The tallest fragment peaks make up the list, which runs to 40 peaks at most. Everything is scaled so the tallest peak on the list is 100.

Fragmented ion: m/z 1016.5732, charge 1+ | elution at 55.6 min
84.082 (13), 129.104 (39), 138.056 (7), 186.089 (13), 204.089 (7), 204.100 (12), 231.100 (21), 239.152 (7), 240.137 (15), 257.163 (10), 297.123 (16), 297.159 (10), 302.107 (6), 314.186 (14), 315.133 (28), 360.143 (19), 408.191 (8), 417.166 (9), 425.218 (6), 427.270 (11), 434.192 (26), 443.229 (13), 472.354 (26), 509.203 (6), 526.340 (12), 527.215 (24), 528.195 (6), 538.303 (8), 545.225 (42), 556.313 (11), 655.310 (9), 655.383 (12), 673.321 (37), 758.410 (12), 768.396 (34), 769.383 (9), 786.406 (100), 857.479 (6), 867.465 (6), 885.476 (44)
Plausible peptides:
1. TEEGQKIVL (prob. 99%)
Modified residues: none | Molecular formula: C44H77N11O16 | Monoisotopic mass: 1015.5550 Da | Error: +10.8 ppm | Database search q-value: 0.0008 | From protein: Quinone oxidoreductase (CRYZ, Q08257) | Position in protein: 182-190 | Neutral mass: 1015.566 Da
Assigned peaks: immonium K-17 84.08; int(GQ) 186.09; b2 231.10; int(QK) 257.16; int(EGQ-18) 297.12; int(GQK) 314.19; int(EGQ) 315.13; b3 360.14; b4 417.17; int(GQKI) 427.27; int(EGQK) 443.23; y4 472.35; b5-18 527.22; b5-17 528.20; b5 545.23; b6-18 655.31; b6 673.32; a7 758.41; b7-18 768.40; b7-17 769.38; b7 786.41; a8 857.48; b8-18 867.47; b8 885.48

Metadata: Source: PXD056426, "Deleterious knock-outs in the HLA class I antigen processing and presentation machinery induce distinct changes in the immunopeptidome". Organism: Homo sapiens. Prep note: protease digestion skipped. Instrument and fragmentation method: Q Exactive HF, HCD.